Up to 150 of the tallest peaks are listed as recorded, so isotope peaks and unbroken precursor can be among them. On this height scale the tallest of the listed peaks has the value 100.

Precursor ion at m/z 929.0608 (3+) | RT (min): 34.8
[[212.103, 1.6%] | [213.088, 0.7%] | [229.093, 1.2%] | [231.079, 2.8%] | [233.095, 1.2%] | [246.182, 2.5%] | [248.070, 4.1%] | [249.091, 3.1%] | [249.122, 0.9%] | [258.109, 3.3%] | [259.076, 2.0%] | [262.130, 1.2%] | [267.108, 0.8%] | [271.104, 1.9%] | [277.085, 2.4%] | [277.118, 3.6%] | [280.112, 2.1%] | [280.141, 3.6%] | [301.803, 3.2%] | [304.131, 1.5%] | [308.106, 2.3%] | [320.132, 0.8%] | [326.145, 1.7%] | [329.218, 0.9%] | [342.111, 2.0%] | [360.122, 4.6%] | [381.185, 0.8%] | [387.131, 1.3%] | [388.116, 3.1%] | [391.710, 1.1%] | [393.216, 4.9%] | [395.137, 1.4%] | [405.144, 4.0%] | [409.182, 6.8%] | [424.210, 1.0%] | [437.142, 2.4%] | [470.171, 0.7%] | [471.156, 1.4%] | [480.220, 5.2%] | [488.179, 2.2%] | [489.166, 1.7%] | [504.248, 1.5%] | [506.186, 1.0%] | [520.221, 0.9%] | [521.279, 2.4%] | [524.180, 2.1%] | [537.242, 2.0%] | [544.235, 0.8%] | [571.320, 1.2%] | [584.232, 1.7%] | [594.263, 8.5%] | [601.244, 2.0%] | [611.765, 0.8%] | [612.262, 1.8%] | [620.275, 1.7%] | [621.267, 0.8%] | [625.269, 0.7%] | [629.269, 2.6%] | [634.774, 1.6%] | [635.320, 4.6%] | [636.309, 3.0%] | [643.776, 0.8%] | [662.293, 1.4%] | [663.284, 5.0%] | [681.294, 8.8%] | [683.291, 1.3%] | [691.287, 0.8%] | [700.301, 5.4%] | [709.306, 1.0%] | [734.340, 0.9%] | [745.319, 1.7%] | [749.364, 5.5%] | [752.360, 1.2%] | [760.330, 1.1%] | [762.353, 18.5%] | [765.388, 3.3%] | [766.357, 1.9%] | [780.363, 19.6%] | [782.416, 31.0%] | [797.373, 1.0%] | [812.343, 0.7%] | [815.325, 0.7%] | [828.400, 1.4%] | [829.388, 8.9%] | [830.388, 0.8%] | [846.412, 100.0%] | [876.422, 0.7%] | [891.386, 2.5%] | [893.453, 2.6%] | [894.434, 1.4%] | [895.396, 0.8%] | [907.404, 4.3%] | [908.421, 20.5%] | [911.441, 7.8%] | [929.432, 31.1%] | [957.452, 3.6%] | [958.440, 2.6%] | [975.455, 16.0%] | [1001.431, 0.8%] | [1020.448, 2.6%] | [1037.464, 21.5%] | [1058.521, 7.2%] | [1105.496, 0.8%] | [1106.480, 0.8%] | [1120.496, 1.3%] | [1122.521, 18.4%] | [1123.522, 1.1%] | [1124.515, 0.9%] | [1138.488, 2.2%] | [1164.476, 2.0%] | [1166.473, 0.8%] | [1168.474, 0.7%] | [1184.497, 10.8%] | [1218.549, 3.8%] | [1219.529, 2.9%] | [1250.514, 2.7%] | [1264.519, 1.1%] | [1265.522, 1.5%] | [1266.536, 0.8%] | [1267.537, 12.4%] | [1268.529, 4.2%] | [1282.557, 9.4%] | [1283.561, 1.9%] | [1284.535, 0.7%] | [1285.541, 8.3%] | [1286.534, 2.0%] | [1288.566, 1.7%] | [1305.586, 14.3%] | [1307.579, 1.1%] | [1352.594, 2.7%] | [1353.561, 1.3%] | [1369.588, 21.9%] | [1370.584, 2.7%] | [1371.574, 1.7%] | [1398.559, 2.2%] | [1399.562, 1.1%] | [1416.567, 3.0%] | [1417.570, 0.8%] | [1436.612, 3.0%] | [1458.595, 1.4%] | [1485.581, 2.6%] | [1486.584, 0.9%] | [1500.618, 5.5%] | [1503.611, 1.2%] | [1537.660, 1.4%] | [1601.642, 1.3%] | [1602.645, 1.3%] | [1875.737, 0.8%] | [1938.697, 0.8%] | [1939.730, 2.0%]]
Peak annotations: 246.182 y2 | 393.216 y3 | 521.279 y4 | 635.320 y5 | 749.364 y6 | 846.412 y7 | 975.455 y8 | 1122.521 y9 | 1282.557 y10 | 1369.588 y11 | 1500.618 y12 | 280.141 b3 | 409.182 b4 | 480.220 b5 | 594.263 b6 | 681.294 b7 | 780.363 b8 | 908.421 b9 | 1037.464 b10 | 1184.497 b11 | 1285.541 b12 | 1503.611 b14 | 329.218 y3-CH4SO | 504.248 y4-NH3 | 571.320 y5-CH4SO | 782.416 y7-CH4SO | 829.388 y7-NH3 | 957.452 y8-H2O | 958.440 y8-NH3 | 1058.521 y9-CH4SO | 1105.496 y9-NH3 | 1218.549 y10-CH4SO | 1265.522 y10-NH3 | 1305.586 y11-CH4SO | 262.130 b3-H2O | 663.284 b7-H2O | 762.353 b8-H2O | 891.386 b9-NH3 | 1020.448 b10-NH3 | 1120.496 b11-CH4SO | 1166.473 b11-H2O | 584.232 b11-NH3^2+ | 1267.537 b12-H2O | 1352.594 b13-CH4SO | 1398.559 b13-H2O | 381.185 a4 | 212.103 int(PN) | 229.093 int(NN) | 231.079 int(M(ox)T-H2O) | 233.095 int(TM) | 248.070 int(SC(cam)) | 249.091 int(M(ox)T) | 249.122 int(FE-CO) | 258.109 int(QE) | 259.076 int(EM(ox)-H2O) | 267.108 int(HE) | 277.085 int(EM(ox)) | 277.118 int(FE) | 280.112 int(C(cam)F-CO) | 308.106 int(C(cam)F) | 326.145 int(PNN) | 387.131 int(QEM(ox)-H2O) | 395.137 int(SC(cam)F) | 405.144 int(QEM(ox)) | 524.180 int(SC(cam)FE) | 601.244 int(PNNQM(ox)) | 830.388 y7-NH3 M+1 | 1123.522 y9 M+1 | 1266.536 y10-NH3 M+1 | 1268.529 b12-H2O M+1 | 1283.561 y10 M+1 | 1286.534 b12 M+1 | 1370.584 y11 M+1 | 1399.562 b13-H2O M+1
Assignment: AAHEANSVQEM(ox)TMSC(cam)FEPNNQM(ox)VK (99%)
Chemical formula: C112H177N33O42S4 | Theoretical neutral mass: 2784.1612 Da | Mass error: -0.2 ppm | Intensity explained: 75% | Bond coverage: 20 of 23 | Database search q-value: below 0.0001 | Source protein: Tubulin alpha chain (SMACR_08161, A0A8S8ZBB6) | Taxon: Sordaria macrospora

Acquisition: Biological source: Sordaria macrospora. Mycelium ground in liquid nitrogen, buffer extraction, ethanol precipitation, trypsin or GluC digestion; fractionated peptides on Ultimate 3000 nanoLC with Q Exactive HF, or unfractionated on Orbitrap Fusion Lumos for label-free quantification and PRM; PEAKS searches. Proteolytic enzyme: trypsin.